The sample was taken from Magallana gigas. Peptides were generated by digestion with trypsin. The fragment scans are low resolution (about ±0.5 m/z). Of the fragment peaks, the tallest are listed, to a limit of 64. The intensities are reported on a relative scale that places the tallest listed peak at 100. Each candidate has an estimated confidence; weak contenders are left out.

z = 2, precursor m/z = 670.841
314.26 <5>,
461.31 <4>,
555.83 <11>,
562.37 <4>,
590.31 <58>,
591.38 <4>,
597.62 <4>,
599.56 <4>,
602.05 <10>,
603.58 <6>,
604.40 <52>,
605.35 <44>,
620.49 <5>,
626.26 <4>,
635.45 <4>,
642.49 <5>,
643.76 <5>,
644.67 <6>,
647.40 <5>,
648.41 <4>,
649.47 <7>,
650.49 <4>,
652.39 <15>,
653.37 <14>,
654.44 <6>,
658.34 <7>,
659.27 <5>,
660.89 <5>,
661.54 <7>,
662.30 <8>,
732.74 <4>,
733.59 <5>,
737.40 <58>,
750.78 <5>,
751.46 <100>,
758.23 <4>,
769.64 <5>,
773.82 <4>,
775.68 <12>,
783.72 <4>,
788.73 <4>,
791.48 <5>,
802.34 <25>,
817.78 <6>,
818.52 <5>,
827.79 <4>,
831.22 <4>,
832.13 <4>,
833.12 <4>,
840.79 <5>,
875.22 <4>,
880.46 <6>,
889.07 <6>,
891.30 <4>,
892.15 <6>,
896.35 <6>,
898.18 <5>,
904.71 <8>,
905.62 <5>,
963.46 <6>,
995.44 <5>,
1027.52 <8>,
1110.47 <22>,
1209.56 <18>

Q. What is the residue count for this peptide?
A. Length: 11 residues.

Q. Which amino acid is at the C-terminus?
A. L/I = leucine or isoleucine.

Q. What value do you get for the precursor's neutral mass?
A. It is 1339.667 Da, since (m/z − 1.00728) × 2 gives that value.

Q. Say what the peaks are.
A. b3 = 314.26 | b4 = 461.31 | b5 = 590.31 | b5 isotope = 591.38 | y5 = 604.40 | b6 = 737.40 | y6 = 751.46 | y7 = 880.46 | b8 = 963.46 | y8 = 1027.52 | b9 = 1110.47 | b10 = 1209.56

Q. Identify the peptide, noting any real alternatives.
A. DVVFEFPEFVL [very high]

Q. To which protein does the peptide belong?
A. 40S ribosomal protein S7 (A0A8W8L439), residues 230 to 240; number of other genes with the same peptide: 8.

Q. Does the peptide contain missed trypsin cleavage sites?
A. The peptide contains none.

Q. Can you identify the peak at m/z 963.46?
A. Peak m/z 963.46 -> b8: the first 8 residues (DVVFEFPE), charge 1+.

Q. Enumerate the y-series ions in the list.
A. y5, y6, y7 and y8.